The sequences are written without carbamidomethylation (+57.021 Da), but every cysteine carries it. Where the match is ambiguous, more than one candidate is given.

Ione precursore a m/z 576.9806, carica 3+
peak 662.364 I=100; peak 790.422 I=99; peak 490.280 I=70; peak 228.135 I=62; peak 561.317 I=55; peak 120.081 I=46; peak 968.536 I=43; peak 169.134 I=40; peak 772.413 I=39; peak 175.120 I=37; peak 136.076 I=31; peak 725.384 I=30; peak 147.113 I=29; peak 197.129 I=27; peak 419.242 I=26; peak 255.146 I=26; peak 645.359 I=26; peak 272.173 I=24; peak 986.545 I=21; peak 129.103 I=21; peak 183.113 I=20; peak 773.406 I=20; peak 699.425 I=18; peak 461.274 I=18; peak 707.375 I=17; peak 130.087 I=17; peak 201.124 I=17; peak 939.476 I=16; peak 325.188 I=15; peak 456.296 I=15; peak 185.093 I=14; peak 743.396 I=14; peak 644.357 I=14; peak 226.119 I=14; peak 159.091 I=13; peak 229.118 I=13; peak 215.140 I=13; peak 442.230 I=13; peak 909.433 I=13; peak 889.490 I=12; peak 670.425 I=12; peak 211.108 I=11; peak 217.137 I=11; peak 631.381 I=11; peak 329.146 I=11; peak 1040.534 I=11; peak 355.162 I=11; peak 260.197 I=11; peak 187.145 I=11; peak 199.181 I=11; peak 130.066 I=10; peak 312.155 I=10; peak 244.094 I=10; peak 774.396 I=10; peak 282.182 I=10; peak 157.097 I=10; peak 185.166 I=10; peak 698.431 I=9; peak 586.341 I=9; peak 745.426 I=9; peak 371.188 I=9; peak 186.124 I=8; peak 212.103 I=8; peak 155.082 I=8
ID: LNVDLTSPVQTAAFPR
Match confidence: 99%
Chemical formula: C77H125N21O24
Theoretical neutral mass: 1727.9206 Da
Precursor error: -0.4 ppm
Explained intensity: 65%
Cleavages seen: 11 of 15
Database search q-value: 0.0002
Organism: Streptomyces rimosus
Observed mass: 1727.920 Da
Order not fixed by the main ion series: L1-N2, V3-D4, L5-S7
Fragment matches: 662.364 is y(6); 790.422 is y(7); 490.280 is y(4); 228.135 is b(2); 561.317 is y(5); 120.081 is Imm-F; 968.536 is y(9)-18; 169.134 is int. PV-28; 772.413 is y(7)-18; 175.120 is y(1); 725.384 is b(7)-18; 197.129 is int. PV; 419.242 is y(3); 255.146 is y(2)-17; 272.173 is y(2); 986.545 is y(9); 201.124 is int. DL-28; 325.188 is int. PVQ; 185.093 is int. SP; 743.396 is b(7); 644.357 is y(12)^2; 229.118 is int. DL; 215.140 is int. LT; 442.230 is b(4); 889.490 is y(8); 211.108 is b(2)-17; 329.146 is int. NVD; 187.145 is int. LT-28; 157.097 is int. SP-28

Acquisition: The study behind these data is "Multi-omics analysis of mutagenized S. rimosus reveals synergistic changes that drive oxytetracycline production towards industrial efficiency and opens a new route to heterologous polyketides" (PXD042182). Sampled organism(s): Streptomyces rimosus subsp. rimosus. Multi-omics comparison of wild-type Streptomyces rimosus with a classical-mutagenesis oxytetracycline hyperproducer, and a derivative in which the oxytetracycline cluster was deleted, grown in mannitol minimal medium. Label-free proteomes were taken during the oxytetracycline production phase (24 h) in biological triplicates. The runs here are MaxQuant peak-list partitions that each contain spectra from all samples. Sample conditions: material: cells. The enzyme used for digestion was trypsin. Analysis was carried out on Q Exactive HF. Fragment m/z values are singly charged equivalents where a charge could be assigned, and as recorded otherwise.